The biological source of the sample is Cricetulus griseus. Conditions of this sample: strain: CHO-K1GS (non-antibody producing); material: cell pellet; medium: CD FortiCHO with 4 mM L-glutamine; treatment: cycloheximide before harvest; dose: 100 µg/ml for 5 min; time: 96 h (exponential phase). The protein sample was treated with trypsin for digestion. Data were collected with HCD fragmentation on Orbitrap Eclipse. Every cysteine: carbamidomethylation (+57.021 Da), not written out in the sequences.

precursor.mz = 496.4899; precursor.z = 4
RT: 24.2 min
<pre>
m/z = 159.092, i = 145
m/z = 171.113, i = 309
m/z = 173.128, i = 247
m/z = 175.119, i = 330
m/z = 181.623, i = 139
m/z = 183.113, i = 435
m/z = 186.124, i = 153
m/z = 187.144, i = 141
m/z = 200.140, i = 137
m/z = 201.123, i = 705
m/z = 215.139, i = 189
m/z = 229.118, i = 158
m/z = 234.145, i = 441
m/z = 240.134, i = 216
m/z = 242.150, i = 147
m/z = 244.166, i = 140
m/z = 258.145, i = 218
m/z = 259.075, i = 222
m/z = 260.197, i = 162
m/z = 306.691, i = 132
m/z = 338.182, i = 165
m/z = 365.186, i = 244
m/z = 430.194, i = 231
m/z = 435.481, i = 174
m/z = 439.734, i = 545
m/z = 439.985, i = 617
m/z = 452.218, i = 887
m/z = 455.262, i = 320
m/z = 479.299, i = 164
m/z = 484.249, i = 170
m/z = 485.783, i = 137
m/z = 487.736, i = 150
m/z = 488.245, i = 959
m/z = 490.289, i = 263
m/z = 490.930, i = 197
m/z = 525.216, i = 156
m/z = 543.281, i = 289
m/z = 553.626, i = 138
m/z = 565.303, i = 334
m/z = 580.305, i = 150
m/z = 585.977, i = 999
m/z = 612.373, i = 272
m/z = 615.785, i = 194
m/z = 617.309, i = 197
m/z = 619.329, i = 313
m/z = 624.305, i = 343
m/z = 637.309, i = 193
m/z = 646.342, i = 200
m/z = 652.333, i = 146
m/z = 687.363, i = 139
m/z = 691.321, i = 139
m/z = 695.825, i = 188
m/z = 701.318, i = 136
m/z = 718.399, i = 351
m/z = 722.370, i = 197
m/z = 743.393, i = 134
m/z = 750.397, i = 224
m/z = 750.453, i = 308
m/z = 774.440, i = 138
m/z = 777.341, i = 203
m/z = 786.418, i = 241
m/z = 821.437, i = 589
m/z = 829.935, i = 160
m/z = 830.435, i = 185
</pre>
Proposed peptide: GKEDISQNKDDTSLSMSK - 0.99
Modified residues: none | Molecular formula: C79H135N23O34S | Calculated monoisotopic mass: 1981.9262 Da | Explained intensity: 17% | Cleavages seen: 9 of 17 | Observed mass: 1981.930 Da | Stretches of unproven order: G1-K2, E3-D4, S6-D11, S17-K18
Ions assigned: 186.124: b2, 234.145: y2, 365.186: y3, 430.194: b4, 452.218: y4, 543.281: b5, 565.303: y5, 615.785: b11^2, 652.333: y6